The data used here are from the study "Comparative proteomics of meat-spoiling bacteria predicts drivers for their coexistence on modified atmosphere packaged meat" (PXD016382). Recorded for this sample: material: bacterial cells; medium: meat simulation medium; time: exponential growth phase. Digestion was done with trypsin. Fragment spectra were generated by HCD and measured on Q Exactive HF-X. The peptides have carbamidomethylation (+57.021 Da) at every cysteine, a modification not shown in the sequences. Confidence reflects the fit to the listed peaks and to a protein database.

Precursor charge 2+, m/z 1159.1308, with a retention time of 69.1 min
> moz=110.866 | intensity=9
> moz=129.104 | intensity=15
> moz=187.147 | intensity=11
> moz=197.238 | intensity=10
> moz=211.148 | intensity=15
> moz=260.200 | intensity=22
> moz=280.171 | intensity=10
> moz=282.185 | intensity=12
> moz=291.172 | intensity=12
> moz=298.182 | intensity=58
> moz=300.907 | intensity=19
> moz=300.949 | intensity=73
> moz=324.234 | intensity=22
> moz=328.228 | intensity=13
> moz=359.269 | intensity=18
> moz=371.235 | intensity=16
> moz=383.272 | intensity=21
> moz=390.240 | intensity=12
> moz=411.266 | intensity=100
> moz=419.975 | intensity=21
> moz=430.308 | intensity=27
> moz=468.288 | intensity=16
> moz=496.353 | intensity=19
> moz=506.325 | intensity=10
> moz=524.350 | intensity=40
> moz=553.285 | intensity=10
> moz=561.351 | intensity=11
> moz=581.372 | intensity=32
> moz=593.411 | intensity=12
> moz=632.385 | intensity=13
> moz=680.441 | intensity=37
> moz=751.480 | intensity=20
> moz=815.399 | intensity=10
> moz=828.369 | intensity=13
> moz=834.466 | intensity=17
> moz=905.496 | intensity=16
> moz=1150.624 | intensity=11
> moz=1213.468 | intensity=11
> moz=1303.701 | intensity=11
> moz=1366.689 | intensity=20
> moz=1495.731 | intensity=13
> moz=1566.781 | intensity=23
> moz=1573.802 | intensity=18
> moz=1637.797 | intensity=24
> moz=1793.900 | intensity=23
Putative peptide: SPLLIGVAAESNM(ox)LASDAMAVIK
Reliability: 99%
Other candidates: -
Molecular formula: C100H173N25O33S2; Precursor error: +17.3 ppm; Cleavages seen: 14 of 22; From protein: Glutamine--fructose-6-phosphate aminotransferase [isomerizing] (glmS, A0A2X0QFP9); Protein's organism: Brochothrix thermosphacta; Observed mass: 2316.247 Da; Residues the ladder does not order: S1-L3, S11-L14, A15-D17, I22-K23
Fragment matches:
mz,ion
260.20,y2
359.27,y3
430.31,y4
561.35,y5
632.39,y6
905.50,y9
1366.69,y13
1495.73,y14
1566.78,y15
1637.80,y16
1793.90,y18
298.18,b3
411.27,b4
524.35,b5
581.37,b6
680.44,b7
751.48,b8
129.10,y1-H2O
1573.80,y16-CH4SO
280.17,b3-H2O
383.27,a4
496.35,a5
211.15,internal-PL
324.23,internal-PLL
593.41,internal-PLLIGV